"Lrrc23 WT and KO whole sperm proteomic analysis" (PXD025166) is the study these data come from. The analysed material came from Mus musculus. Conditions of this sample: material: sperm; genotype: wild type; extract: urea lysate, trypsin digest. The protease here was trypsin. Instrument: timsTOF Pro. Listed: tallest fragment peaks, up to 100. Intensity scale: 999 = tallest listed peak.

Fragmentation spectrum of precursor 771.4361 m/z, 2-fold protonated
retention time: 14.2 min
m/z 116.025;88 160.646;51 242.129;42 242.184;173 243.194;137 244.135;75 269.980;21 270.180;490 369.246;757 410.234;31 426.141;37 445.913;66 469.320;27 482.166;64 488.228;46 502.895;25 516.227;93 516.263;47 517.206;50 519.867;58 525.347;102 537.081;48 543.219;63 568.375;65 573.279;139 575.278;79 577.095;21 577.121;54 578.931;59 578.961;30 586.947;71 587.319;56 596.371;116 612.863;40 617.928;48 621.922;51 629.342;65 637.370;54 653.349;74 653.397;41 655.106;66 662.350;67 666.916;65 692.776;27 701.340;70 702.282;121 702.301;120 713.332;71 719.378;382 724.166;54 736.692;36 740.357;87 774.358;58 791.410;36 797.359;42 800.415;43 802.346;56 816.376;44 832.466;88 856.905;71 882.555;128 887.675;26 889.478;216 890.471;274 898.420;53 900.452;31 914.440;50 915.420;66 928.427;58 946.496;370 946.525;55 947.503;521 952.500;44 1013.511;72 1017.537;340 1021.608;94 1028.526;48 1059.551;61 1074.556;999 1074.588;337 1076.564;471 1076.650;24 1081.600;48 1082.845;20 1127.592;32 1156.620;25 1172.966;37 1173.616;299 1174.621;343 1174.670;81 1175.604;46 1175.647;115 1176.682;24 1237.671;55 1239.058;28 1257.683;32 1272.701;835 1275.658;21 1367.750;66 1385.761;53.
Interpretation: (+57.02)-VLVVGAGGIGC(+57.02)ELLK [85%]; something else [15%]
Modified residues: carbamidomethylation on the N-terminus and carbamidomethylation on C11
Mass error: -4.6 ppm
Source protein: SUMO-activating enzyme subunit 2 (Uba2, Q9Z1F9)
Residues: 20-34
Taxon: Mus musculus
Order not fixed by the main ion series: C11-K15
Fragment assignments: 662.350 y5+; 719.378 y6+ +G; 832.466 y7+ +I; 889.478 y8+ +G; 946.496 y9+ +G; 1017.537 y10+ +A; 1074.556 y11+ +G; 1173.616 y12+ +V; 587.319 y12++; 1272.701 y13+ +V; 1385.761 y14+ +L; 270.180 b2+ +(+57.02)-VL; 369.246 b3+ +V; 525.347 b5+ +VG; 596.371 b6+ +A; 653.397 b7+ +G; 1156.620 y12-NH3+; 1367.750 y14-H2O+; 242.184 a2+; 1174.621 y12+ isotope